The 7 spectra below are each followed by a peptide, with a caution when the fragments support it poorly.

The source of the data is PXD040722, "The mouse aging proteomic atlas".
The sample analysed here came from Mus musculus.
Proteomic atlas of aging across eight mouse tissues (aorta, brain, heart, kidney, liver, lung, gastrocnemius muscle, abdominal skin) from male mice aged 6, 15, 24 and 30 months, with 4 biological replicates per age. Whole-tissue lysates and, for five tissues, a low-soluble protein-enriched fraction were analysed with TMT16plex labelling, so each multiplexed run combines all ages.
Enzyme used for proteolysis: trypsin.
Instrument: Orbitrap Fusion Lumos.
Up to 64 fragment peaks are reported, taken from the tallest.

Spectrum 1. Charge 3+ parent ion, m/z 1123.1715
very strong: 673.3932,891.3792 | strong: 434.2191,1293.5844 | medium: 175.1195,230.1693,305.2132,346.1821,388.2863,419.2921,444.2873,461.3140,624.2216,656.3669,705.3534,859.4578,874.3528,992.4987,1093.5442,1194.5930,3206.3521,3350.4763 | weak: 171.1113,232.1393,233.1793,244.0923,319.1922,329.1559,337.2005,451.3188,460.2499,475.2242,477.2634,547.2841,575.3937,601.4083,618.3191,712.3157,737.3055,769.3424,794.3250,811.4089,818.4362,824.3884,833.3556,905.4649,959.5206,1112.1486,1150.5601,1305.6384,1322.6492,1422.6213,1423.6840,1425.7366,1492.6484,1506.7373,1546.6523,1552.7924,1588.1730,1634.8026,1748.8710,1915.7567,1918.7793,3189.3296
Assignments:
b3 673.3932
y8 891.3792
b9 1293.5844
y1 175.1195
b1 461.3140
tag ion 305.2132
y3 346.1821
b3-NH3 656.3669
y8-NH3 874.3528
b5 859.4578
y5 624.2216
y3-NH3 329.1559
b3²⁺ 337.2005
b12²⁺ 833.3556
y2 232.1393
int(GI) 171.1113
y7 794.3250
y6 737.3055
int(C[+45.9877]QTK[+304.2071]) 811.4089
y4 475.2242
b10 1422.6213
b23-NH3²⁺ 1588.1730
int(EN) 244.0923
y11 1552.7924
Match: [+304.2071]-RPDGEGC[+45.9877]IDENEC[+45.9877]QTK[+304.2071]PGIC[+45.9877]ENGR picked at isotope +1 (confidence 90%)
Protein: Fibrillin-1 (Fbn1, Q61554)
Residues: 2285-2308

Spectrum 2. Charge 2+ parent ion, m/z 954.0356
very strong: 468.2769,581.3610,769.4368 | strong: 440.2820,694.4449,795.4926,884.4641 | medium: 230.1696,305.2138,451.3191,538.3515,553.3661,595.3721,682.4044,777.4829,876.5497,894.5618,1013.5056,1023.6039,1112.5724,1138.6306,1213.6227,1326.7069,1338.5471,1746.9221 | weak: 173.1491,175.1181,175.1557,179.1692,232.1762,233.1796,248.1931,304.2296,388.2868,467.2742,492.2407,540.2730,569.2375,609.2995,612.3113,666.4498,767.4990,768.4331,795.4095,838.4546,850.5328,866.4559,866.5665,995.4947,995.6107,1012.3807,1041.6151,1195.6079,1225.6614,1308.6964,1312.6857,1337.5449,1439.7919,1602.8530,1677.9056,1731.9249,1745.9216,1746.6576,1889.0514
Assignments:
b1 468.2769
y5 769.4368
b2 581.3610
b3 694.4449
y6 884.4641
b4 795.4926
a1 440.2820
b7 1138.6306
y7 1013.5056
b6 1023.6039
y9 1213.6227
tag ion 305.2138
y1 451.3191
y4 682.4044
y3 595.3721
y8 1112.5724
b4-H2O 777.4829
y10 1326.7069
b5-H2O 876.5497
y2 538.3515
b5 894.5618
a2 553.3661
y11 1439.7919
y7-H2O 995.4947
b8 1225.6614
a3 666.4498
y9-H2O 1195.6079
y6-H2O 866.4559
a5 866.5665
y10-H2O 1308.6964
a4 767.4990
b9 1312.6857
a6 995.6107
Match: (tmtpro)-YILTVEN(deam)SSGSK(tmtpro) (confidence 99%)
Formula: C72[13C]14H141N15[15N]4O28
Protein: Titin (Ttn, A2ASS6)
Residues: 23718-23729
Stretches of unproven order: none

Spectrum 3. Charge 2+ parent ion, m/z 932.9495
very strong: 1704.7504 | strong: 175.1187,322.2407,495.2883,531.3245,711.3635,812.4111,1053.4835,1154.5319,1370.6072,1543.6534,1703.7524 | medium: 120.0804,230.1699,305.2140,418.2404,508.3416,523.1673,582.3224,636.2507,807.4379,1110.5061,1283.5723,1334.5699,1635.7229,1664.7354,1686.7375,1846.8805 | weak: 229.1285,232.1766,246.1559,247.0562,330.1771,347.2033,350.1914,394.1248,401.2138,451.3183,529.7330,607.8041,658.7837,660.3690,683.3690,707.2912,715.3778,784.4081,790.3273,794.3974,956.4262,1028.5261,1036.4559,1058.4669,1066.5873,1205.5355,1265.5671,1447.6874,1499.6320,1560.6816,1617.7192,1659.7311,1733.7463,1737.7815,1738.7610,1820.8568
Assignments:
y9 1053.4835
y12 1370.6072
b4 812.4111
y5 531.3245
b1 495.2883
b3 711.3635
y1 175.1187
y10 1154.5319
int(PC[+45.9877]FE) 523.1673
b8 1334.5699
tag ion 305.2140
y11 1283.5723
y4 418.2404
b2 582.3224
int(PC[+45.9877]FEI) 636.2507
y7 807.4379
Imm-F 120.0804
a3 683.3690
int(PC[+45.9877]F) 394.1248
b6 1058.4669
y6 660.3690
int(PC[+45.9877]) 247.0562
y3 347.2033
y2 246.1559
y4-NH3 401.2138
y9-NH3 1036.4559
int(PC[+45.9877]FEIA) 707.2912
y3-NH3 330.1771
b4-H2O 794.3974
y11-H2O 1265.5671
y8 956.4262
y2-NH3 229.1285
b7 1205.5355
Match: [+304.2071]-W[+3.9949]SETPC[+45.9877]FEIATAR (confidence 40%)

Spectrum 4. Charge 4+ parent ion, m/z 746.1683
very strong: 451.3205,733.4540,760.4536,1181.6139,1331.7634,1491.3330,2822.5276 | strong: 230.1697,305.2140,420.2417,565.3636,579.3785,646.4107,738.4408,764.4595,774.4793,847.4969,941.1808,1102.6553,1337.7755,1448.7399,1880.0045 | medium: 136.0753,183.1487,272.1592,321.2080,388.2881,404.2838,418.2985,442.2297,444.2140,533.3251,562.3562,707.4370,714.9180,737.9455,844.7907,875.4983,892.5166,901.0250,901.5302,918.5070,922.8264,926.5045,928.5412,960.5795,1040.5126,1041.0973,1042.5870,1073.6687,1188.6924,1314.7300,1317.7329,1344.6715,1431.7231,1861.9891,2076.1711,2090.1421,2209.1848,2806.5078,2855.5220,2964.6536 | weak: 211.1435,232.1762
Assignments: none
Match: not identified

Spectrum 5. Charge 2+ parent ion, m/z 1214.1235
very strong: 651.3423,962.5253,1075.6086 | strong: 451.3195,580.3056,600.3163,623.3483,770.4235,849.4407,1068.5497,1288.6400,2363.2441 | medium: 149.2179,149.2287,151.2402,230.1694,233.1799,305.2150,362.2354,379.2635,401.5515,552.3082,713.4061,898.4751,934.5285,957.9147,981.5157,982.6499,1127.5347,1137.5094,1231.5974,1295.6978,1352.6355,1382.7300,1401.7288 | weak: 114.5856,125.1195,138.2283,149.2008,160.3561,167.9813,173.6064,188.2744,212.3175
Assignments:
b3 651.3423
b6 962.5253
b7 1075.6086
b2 580.3056
b5 849.4407
y2 600.3163
y9-CH4SO 1288.6400
y4 770.4235
y7-CH4SO 1068.5497
a3 623.3483
y1 451.3195
b10 1382.7300
a2 552.3082
y5 898.4751
b9 1295.6978
y6-CH4SO 981.5157
b1 362.2354
a6 934.5285
tag ion 305.2150
y3 713.4061
y9 1352.6355
Match: [+304.2071]-GW[+31.9898]APTLIGYSM[+15.9949]QGLC[+45.9877]K[+304.2071] (confidence 40%)

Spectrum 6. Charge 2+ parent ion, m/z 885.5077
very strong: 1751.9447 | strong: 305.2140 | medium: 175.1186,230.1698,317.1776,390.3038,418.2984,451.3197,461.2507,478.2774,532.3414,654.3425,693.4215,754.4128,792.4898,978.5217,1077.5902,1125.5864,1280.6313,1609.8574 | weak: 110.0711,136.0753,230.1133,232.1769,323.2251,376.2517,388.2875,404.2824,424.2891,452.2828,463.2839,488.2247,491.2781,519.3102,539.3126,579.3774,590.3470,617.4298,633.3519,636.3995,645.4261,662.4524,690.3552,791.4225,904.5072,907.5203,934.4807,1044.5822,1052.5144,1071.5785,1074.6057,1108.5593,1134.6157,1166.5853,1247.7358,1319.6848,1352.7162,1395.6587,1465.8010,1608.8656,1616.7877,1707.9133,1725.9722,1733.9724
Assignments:
tag ion 305.2140
b5 978.5217
b1 418.2984
y1 451.3197
y4 693.4215
y5 792.4898
b2 532.3414
a1 390.3038
b6 1077.5902
y7 1125.5864
y7-NH3 1108.5593
b3 645.4261
y3 636.3995
a3 617.4298
b7 1134.6157
y9 1352.7162
y6 907.5203
b9 1319.6848
y2 579.3774
Match: (tmtpro)-LNIW(diox)DVGGQK(tmtpro) (confidence 90%)
Formula: C67[13C]14H130N16[15N]4O23
Protein: ADP-ribosylation factor-like protein 2 (Arl2, Q9D0J4)
Residues: 62-71
Stretches of unproven order: none

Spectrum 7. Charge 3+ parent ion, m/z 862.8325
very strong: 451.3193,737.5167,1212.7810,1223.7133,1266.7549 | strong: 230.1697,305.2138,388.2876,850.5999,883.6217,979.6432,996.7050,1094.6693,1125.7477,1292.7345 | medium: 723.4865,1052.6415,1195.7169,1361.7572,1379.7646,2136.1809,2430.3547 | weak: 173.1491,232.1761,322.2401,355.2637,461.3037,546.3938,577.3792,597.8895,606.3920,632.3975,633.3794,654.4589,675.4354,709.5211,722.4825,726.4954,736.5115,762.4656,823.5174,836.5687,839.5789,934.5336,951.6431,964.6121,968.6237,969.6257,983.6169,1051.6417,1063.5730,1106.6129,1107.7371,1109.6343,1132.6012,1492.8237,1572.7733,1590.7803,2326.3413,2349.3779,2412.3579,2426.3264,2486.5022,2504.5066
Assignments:
y5 1212.7810
y1 451.3193
b1 737.5167
b5 1223.7133
y2 883.6217
b4 1094.6693
y3 996.7050
tag ion 305.2138
y4 1125.7477
b3 979.6432
b2 850.5999
a5 1195.7169
b10 2136.1809
int(SELK[+304.2071]) 762.4656
a1 709.5211
b8 1590.7803
int(LK[+304.2071]) 546.3938
y4-H2O 1107.7371
int(ELK[+304.2071]) 675.4354
b8-H2O 1572.7733
y5-H2O²⁺ 597.8895
a3 951.6431
y7 1492.8237
Match: [+304.2071]-K[+304.2071]LEDEC[+47.9847]SELK[+304.2071]K[+304.2071] (confidence 40%)